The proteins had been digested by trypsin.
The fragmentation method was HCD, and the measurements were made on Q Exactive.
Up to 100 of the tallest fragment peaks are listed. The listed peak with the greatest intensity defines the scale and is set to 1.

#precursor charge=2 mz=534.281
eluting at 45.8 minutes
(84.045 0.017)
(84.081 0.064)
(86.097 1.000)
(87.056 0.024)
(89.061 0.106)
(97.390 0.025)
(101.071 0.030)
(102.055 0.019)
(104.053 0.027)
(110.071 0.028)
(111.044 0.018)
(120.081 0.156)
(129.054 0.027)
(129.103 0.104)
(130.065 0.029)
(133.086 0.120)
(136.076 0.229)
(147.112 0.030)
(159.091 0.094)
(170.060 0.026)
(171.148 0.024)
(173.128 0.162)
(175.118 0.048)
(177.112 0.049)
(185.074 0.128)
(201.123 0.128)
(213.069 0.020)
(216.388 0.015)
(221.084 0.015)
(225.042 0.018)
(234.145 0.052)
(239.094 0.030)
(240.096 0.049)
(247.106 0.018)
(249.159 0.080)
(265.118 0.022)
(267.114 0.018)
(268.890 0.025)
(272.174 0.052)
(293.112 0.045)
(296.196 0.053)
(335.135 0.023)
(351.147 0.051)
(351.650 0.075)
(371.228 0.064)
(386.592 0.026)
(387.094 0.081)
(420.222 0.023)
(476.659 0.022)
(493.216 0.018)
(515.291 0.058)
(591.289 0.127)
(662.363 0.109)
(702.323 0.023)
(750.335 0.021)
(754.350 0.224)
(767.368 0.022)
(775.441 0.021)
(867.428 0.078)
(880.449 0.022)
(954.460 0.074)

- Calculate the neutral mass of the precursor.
  Mass (neutral) 1066.547 Da, computed as (m/z − 1.00728) × 2.

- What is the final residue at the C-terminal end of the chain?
  It is lysine (K).

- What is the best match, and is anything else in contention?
  LSIYGNWSK
Confidence in the match: 99%

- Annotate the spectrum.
  imm. L/I 86.097, imm. Y 136.076, y6 754.350, a2 173.128, b2 201.123, y5 591.289, y1-18 129.103, imm. W 159.091, y7 867.428, y8 954.460, imm. K-17 84.081, b3-18 296.196, y2 234.145, y1 147.112, imm. N 87.056, y3 420.222, internal-YGN 335.135